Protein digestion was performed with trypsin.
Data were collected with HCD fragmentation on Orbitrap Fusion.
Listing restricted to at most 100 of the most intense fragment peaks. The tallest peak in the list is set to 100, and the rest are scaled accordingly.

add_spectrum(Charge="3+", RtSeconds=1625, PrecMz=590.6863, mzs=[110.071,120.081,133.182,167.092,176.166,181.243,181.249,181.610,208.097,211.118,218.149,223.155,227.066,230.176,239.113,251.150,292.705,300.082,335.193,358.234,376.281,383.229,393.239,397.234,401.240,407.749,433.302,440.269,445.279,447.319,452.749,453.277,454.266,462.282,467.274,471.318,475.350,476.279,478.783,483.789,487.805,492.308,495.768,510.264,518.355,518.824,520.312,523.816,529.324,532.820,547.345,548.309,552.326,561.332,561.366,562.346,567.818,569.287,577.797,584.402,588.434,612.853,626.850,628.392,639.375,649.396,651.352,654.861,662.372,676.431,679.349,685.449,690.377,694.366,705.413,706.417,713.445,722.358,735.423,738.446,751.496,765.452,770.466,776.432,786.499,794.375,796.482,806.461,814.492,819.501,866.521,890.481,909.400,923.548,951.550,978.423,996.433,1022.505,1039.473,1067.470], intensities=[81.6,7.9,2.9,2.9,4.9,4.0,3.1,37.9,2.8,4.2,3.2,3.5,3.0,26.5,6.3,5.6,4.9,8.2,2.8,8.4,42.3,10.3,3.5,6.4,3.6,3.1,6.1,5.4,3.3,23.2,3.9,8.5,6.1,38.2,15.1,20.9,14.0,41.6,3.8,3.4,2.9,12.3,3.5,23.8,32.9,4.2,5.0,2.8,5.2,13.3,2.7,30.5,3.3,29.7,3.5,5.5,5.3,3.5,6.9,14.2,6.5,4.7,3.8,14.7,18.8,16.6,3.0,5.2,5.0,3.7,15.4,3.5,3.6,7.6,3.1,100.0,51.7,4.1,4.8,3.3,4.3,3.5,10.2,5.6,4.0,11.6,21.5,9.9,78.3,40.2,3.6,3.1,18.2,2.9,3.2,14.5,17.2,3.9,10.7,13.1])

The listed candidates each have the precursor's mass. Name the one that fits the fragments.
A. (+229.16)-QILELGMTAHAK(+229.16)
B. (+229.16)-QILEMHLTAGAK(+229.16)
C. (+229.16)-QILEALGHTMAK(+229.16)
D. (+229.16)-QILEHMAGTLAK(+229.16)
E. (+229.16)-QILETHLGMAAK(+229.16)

E, sequence (+229.16)-QILETHLGMAAK(+229.16). Matched b and y fragment ions: 7 for A, 8 for B, 7 for C, 7 for D and 18 for E.

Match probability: 99%
Explained peaks:
706.417  y5
110.071  imm(H)
814.492  b5
713.445  b4
376.281  y1
476.279  b6++
819.501  y6
518.355  y3
561.332  b8++
447.319  y2
796.482  b5-H2O
471.318  b2
649.396  y4
467.274  b6-H2O++
584.402  b3
532.820  b7++
358.234  b1
239.113  int TH
251.150  int HL
662.372  b10++
211.118  int TH-CO
786.499  a5
626.850  b9++
478.783  y7++
685.449  a4
223.155  int HL-CO
552.326  b8-H2O++
951.550  b6
523.816  b7-H2O++